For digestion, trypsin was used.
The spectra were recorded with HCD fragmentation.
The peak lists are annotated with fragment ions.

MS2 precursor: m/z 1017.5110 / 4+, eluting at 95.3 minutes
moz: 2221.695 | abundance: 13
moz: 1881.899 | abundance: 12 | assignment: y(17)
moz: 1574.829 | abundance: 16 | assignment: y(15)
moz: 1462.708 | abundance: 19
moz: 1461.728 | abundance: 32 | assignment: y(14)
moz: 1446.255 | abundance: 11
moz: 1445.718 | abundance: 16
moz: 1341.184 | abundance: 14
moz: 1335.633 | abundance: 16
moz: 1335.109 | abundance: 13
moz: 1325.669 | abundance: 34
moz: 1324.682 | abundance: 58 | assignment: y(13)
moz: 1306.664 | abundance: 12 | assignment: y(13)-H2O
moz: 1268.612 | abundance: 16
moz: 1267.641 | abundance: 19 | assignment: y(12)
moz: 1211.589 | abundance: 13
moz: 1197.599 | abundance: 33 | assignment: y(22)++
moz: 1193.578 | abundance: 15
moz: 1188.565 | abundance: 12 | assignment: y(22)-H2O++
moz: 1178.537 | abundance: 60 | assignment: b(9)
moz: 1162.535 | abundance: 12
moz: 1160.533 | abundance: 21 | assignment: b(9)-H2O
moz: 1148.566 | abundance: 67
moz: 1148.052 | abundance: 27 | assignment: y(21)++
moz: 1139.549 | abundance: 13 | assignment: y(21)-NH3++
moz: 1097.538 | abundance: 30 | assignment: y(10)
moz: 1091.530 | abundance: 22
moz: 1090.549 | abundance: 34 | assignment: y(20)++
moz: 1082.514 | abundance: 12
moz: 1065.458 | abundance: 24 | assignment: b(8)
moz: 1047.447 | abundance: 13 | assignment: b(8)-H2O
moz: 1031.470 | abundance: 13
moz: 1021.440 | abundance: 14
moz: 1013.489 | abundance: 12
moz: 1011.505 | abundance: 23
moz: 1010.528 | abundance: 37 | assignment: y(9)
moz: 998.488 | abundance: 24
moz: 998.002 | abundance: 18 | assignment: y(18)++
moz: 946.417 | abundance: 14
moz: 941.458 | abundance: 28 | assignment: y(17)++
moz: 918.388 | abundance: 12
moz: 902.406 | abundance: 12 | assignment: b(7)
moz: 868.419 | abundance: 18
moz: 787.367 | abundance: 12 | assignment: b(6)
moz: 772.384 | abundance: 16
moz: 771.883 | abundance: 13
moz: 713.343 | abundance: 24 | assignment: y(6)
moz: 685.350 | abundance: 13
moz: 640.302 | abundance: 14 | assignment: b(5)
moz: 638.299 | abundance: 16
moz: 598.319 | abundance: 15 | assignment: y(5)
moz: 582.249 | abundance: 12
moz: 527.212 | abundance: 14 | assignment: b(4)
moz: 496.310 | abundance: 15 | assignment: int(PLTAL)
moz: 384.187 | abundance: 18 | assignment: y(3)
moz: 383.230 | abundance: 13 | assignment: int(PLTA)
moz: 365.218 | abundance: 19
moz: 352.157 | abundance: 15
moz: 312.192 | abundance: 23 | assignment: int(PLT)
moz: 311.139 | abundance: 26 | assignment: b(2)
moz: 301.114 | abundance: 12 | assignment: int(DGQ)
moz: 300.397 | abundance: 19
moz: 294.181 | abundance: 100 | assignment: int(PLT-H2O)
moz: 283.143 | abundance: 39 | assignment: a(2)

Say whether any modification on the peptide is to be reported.
Affirmative: carbamidomethylation on C21.

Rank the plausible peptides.
YFTDLFDYLPLTALVDGQIFC(cam)LHGGLSPSIDTLDHI
How sure: confident, 99%

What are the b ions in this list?
b2, b4, b5, b6, b7, b8 and b9.

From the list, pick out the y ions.
y3, y5, y6, y9, y10, y12, y13, y14, y15, y17, y18, y20, y21 and y22.